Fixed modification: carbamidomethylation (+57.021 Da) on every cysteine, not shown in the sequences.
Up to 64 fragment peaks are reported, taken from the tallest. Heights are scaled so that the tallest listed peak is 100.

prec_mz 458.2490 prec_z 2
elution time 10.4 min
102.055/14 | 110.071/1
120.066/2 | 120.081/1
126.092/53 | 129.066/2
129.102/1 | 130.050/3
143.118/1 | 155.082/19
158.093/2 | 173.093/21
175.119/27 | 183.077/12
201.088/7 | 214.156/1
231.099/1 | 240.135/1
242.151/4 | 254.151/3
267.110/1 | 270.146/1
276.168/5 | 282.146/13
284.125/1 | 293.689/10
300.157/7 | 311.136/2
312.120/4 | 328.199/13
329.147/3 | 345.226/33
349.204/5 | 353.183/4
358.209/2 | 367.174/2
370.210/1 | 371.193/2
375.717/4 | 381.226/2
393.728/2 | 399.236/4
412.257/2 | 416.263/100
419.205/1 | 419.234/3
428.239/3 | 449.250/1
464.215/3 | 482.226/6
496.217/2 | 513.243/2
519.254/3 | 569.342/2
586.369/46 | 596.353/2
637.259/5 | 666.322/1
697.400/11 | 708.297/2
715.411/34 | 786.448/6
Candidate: EAEK(ac)AK(ac)R
Confidence: probable
Chemical formula: C38H66N12O14
Error: +1.4 ppm
Intensity explained: 83%
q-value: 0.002
Source protein: Endoplasmic reticulum chaperone BiP (KAR2, P16474)
Taxon: Saccharomyces cerevisiae
Precursor neutral mass: 914.483 Da
Residues the ladder does not order: none
Peak annotations: 175.119 (y1 +R); 345.226 (y2 +K(ac)); 416.263 (y3 +A); 586.369 (y4 +K(ac)); 293.689 (y4++); 715.411 (y5 +E); 358.209 (y5++); 786.448 (y6 +A); 393.728 (y6++); 201.088 (b2 +EA); 371.193 (b6++); 158.093 (y1-NH3); 328.199 (y2-NH3); 399.236 (y3-NH3); 569.342 (y4-NH3); 697.400 (y5-H2O); 349.204 (y5-H2O++); 183.077 (b2-H2O); 312.120 (b3-H2O); 482.226 (b4-H2O); 102.055 (a1); 173.093 (a2); 214.156 (internal K(ac)A-CO); 242.151 (internal K(ac)A); 282.146 (internal EK(ac)-H2O); 300.157 (internal EK(ac)); 412.257 (internal K(ac)AK(ac)); 126.092 (Imm-K(ac)-NH3); 143.118 (Imm-K(ac))

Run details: Sample: Saccharomyces cerevisiae. Enzyme used for proteolysis: trypsin. Tandem mass spectra were obtained on Orbitrap Eclipse by means of HCD fragmentation.